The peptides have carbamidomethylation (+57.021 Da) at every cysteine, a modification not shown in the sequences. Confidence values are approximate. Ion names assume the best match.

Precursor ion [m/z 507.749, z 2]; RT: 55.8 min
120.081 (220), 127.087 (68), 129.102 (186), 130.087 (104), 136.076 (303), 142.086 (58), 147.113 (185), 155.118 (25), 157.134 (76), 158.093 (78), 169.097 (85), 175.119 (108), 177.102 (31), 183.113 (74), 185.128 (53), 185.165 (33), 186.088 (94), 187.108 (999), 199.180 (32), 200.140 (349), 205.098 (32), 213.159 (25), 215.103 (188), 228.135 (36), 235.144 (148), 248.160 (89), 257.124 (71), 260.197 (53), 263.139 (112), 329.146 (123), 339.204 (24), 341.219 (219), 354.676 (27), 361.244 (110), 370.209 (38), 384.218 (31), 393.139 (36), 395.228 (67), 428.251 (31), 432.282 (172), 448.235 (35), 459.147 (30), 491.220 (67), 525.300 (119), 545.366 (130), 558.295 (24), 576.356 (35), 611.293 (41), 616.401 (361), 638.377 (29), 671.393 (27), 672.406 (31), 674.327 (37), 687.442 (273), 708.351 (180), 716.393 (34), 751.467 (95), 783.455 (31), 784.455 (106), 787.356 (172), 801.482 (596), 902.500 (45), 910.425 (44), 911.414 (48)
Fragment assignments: 147.11 (y1), 248.16 (y2), 395.23 (y3), 558.30 (y4), 787.36 (y6), 228.14 (b2), 129.10 (y1-H2O), 130.09 (y1-NH3), 200.14 (a2), 393.14 (int. NDY), 120.08 (immonium F), 136.08 (immonium Y)
Leading candidate: NLNDYFTK
Confidence in the match: firm, 98%
PTMs: none
Monoisotopic mass: 1013.4818 Da
Share of listed intensity explained: 24%
Protein's organism: Drosophila melanogaster
Neutral mass: 1013.483 Da
Further peaks fit a co-eluting peptide: YVIIPSPPK [z=2] - 263.14 (b2), 341.22 (y3), 428.25 (y4), 525.30 (y5), 751.47 (y7)

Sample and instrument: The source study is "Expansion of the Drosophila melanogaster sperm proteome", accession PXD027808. Source organism: Drosophila melanogaster. Conditions of this sample: strain: w1118; material: sperm from seminal vesicles; time: 7 days old; medium: cornmeal medium. Protease: trypsin. The data come from Q Exactive.